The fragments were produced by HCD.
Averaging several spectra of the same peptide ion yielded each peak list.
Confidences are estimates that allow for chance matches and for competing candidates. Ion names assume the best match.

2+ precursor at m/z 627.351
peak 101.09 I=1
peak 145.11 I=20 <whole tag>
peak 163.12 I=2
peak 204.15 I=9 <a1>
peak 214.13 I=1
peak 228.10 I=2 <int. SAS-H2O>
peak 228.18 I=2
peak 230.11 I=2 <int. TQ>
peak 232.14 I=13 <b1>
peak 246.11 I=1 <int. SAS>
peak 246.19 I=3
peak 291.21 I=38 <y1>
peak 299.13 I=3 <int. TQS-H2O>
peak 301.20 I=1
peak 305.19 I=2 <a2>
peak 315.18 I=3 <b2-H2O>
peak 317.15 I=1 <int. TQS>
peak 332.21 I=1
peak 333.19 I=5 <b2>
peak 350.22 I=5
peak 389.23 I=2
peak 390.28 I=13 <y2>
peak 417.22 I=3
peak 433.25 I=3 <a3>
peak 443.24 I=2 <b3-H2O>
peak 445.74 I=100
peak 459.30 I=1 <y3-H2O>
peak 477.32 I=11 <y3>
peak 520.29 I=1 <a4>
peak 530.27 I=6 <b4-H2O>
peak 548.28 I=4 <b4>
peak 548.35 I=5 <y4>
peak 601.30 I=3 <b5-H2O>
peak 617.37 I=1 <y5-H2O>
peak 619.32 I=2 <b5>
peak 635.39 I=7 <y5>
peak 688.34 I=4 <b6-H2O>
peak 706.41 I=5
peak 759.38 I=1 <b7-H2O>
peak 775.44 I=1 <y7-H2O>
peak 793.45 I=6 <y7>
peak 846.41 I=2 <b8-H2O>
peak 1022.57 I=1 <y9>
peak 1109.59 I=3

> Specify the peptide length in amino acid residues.
10 residues.

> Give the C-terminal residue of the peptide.
Lysine (K)

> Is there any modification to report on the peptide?
Yes. What should be reported: an iTRAQ 4-plex tag on the N-terminus and an iTRAQ 4-plex tag on K10.

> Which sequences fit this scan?
  [+144.1021]-STQSASASVK[+144.1021] | confident

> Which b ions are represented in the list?
b1, b2, b4 and b5.

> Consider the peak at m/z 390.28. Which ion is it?
At m/z 390.28: y2, corresponding to the last 2 residues (VK), charge 1+.

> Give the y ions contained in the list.
y1, y2, y3, y4, y5, y7 and y9.